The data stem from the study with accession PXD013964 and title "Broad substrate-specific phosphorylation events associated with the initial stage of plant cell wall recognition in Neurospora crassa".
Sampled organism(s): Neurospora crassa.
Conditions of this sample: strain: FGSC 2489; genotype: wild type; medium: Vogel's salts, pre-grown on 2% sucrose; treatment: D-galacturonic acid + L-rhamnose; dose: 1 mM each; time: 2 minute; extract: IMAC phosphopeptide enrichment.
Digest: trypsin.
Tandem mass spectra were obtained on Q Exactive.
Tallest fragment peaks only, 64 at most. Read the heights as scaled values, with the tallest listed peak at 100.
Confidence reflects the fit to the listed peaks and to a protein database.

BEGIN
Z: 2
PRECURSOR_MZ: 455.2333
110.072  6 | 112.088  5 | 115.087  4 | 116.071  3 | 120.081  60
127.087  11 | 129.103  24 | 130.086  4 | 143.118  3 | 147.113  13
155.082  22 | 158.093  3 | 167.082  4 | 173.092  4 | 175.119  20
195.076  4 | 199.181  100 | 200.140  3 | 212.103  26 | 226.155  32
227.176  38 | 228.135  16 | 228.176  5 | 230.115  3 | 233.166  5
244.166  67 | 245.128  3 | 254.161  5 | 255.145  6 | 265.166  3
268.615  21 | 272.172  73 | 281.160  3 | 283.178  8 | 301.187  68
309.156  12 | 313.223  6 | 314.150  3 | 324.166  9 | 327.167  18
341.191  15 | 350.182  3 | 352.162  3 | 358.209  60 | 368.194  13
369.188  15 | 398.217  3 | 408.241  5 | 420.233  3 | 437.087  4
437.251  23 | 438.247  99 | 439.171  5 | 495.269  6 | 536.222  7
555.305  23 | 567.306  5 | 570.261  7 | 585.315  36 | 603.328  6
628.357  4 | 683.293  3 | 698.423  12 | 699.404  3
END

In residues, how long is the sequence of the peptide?
7 residues in total.

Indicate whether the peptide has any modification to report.
Yes, as follows: phosphorylation on S5.

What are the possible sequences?
* LLFPS[+79.9663]PR	99%

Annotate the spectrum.
175.119	y1
272.172	y2
439.171	y3
536.222	y4
268.615	y4^2
683.293	y5
227.176	b2
158.093	y1-NH3
254.161	y2-H2O
255.145	y2-NH3
341.191	y3-H3PO4
438.247	y4-H3PO4
585.315	y5-H3PO4
199.181	a2
245.128	FP internal
112.088	imm R-NH3
120.081	imm F

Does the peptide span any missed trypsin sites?
Zero.